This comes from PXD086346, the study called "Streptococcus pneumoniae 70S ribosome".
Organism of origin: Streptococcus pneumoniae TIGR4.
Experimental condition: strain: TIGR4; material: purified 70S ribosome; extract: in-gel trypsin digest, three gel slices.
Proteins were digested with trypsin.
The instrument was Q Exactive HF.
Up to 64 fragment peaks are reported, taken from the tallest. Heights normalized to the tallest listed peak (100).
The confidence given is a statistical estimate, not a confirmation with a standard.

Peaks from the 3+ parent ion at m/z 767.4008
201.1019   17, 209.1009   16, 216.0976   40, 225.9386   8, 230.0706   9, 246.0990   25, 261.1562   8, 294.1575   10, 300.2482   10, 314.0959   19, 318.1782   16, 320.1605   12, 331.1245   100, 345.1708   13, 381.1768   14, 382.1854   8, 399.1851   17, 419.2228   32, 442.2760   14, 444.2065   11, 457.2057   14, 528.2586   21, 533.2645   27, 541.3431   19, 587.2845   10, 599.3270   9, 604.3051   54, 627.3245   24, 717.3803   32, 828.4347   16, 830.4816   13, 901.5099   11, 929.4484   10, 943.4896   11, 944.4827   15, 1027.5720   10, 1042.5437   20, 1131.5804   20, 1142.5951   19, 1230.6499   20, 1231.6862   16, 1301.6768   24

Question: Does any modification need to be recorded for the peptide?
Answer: No, there is none to report.

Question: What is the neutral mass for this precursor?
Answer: 2299.181 Da, found by subtracting 1.00728 from the m/z and multiplying the difference by 3.

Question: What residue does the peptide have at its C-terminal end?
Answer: The residue is lysine (K).

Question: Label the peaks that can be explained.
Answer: [(209.1009, "int HA"), (216.0976, "b2+"), (261.1562, "y2+"), (294.1575, "int GVH"), (314.0959, "b3-NH3+"), (318.1782, "y3+"), (320.1605, "int VYG"), (331.1245, "b3+"), (419.2228, "y4+"), (444.2065, "b4+"), (533.2645, "y5+"), (587.2845, "y6-NH3+"), (604.3051, "y6+"), (717.3803, "y7+"), (830.4816, "y8+"), (901.5099, "y9+"), (1131.5804, "y11+"), (1230.6499, "y12+")]

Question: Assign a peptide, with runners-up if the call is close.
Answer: TNDIVYGVHAVTEALLANTGNK (0.99)

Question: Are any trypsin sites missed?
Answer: Count: 0.

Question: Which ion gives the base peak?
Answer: m/z 331.1245 corresponds to b3+, i.e. the first 3 residues (TND), charge 1+.